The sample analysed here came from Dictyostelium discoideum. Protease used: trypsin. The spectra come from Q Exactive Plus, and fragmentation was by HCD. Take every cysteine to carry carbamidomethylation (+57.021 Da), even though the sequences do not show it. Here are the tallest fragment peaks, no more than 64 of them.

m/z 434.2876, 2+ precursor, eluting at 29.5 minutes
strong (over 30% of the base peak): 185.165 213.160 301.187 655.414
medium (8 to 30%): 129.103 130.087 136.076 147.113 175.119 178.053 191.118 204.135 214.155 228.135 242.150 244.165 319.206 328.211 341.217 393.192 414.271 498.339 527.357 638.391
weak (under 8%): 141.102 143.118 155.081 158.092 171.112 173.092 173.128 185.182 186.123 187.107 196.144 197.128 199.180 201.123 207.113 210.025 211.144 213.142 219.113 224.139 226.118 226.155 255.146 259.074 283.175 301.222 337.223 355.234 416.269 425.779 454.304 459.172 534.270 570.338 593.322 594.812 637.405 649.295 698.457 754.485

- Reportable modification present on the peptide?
  Negative.

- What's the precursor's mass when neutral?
  Take the m/z, subtract 1.00728, multiply what remains by 2, and you get 866.561 Da.

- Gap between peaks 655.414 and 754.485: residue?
  The spacing comes out at 99.071. That corresponds to valine (V), residue mass 99.068.

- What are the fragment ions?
  147.11,y1
204.14,y2
301.19,y3
414.27,y4
527.36,y5
655.41,y6
328.21,y6^2
754.49,y7
213.16,b2
341.22,b3
454.30,b4
129.10,y1-18
130.09,y1-17
186.12,y2-18
187.11,y2-17
283.18,y3-18
638.39,y6-17
185.17,a2
155.08,int. PG
211.14,int. IP
214.16,int. QI-28
228.14,int. VQ
242.15,int. QI
355.23,int. QII

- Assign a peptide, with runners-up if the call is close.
  #1 LVQIIPGK (firm, 99%)

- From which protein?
  Citrate synthase, mitochondrial (cs, Q553V1), residues 28 to 35.